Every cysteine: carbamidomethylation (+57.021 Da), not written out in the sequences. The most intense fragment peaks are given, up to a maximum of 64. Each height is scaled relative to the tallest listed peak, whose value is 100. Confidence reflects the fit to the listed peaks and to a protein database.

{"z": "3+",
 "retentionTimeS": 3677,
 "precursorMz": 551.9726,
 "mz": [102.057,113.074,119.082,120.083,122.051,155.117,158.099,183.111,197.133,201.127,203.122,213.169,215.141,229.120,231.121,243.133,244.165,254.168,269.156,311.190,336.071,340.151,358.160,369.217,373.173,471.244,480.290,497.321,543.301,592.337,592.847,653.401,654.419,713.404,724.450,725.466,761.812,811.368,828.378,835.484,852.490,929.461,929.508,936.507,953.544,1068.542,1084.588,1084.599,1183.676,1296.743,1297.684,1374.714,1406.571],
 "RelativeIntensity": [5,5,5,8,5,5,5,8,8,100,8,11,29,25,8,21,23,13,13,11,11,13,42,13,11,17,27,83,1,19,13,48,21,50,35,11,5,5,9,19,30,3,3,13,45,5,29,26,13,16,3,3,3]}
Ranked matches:
1. DIELVMTQAGVPRPK (0.99)
PTMs: none; Molecular formula: C72H124N20O22S; Error: +2.4 ppm; Intensity explained: 71%; Bond coverage: 10 of 14; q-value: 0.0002
Labelled peaks:
- a2, 201.127
- internal IE-CO, 215.141
- b2, 229.120
- internal IE, 243.133
- y2, 244.165
- b3-H2O, 340.151
- b3, 358.160
- b4, 471.244
- y4-NH3, 480.290
- y4, 497.321
- y11++, 592.337
- y6, 653.401
- y13++, 713.404
- y7, 724.450
- y8-NH3, 835.484
- y8, 852.490
- y9, 953.544
- y10, 1084.588
- y11, 1183.676
- y12, 1296.743

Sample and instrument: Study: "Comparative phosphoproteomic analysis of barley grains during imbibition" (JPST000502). Experimental condition: organism: Hordeum vulgare; strain: Golden Promise; material: embryo; extract: phosphopeptide enrichment (HAMMOC, titania). The proteins had been digested by trypsin. Instrument | TripleTOF 5600.